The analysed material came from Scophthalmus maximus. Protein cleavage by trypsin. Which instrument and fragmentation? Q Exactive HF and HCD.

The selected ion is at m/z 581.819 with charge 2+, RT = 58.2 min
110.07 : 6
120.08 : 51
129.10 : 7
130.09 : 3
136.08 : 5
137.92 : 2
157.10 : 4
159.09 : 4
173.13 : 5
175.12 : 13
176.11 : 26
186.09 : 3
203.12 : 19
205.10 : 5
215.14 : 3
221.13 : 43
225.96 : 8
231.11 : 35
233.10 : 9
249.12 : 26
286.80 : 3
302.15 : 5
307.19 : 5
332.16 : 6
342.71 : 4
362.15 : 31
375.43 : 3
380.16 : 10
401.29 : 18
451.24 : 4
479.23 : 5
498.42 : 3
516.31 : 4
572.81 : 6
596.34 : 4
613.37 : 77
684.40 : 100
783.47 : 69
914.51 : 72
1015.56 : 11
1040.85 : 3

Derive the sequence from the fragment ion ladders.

Precursor record: m/z 581.819 | charge 2+ | neutral mass 1161.623 Da.

From the C-terminus, the y series, with water plus one proton (19.018) as its origin:
y1 175.12: +156.10 = R
y3 401.29: +226.17 = tentatively L/I + L/I
y5 613.37: +212.08 = a gap that fits D + P (order open)
y6 684.40: +71.03 = A
y7 783.47: +99.07 = V
y8 914.51: +131.04 = M
y9 1015.56: +101.05 = T
Beyond the last y ion, up to the whole peptide (MH+): 147.07 = F

b ions: N-terminus first, starting mass one proton (1.007):
b2 249.12: +248.11 = a gap that fits F + T (order open)
b3 380.16: +131.04 = M
b4 479.23: +99.07 = V

From these steps alone: FTMVA<gap 212.08><gap 226.17>R.

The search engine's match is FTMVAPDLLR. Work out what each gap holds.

PD accounts for the 212.08 gap (calc. 212.080).
LL accounts for the 226.17 gap (calc. 226.168).
Calculated mass 1161.622 Da; observed 1161.623 Da.

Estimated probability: 0.99
What each peak is: 175.12 is y1 | 401.29 is y3 | 613.37 is y5 | 307.19 is y5^2 | 684.40 is y6 | 342.71 is y6^2 | 783.47 is y7 | 914.51 is y8 | 1015.56 is y9 | 249.12 is b2 | 380.16 is b3 | 479.23 is b4 | 596.34 is y5-NH3 | 231.11 is b2-H2O | 362.15 is b3-H2O | 221.13 is a2 | 451.24 is a4 | 572.81 is parent-H2O^2 | 205.10 is internal TM-CO | 233.10 is internal TM | 302.15 is internal MVA | 332.16 is internal TMV | 120.08 is immonium F